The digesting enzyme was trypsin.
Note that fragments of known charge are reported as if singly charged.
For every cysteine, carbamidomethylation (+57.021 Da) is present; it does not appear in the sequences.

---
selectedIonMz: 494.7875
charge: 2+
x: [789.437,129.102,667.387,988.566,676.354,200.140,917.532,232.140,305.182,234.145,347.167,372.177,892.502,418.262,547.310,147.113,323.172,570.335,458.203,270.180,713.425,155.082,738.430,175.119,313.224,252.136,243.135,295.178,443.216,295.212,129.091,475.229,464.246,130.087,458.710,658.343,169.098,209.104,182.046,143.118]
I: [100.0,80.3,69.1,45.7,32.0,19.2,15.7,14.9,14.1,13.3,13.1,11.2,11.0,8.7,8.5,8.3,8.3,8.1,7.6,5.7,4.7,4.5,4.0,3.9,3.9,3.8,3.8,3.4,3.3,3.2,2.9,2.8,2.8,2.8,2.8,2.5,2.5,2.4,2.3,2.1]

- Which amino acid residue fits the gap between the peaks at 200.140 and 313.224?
  Measured gap 113.084 versus residue mass 113.084: a match to leucine or isoleucine (L/I).

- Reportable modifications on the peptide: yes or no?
  No, there is none to report.

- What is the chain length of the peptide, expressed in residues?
  9 residues long.

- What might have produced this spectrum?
  AKLEEIASK (firm, 99%)

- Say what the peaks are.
  y1 (147.113); y2 (234.145); y3 (305.182); y5 (547.310); y6 (676.354); y7 (789.437); y8 (917.532); b2 (200.140); b3 (313.224); y1-H2O (129.102); y1-NH3 (130.087); y6-H2O (658.343); b3-H2O (295.212); precursor (988.566); internal LE (243.135); internal LEE (372.177); internal EEIA (443.216)

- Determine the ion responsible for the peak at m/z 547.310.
  The m/z 547.310 peak is y5, meaning the last 5 residues (EIASK), charge 1+.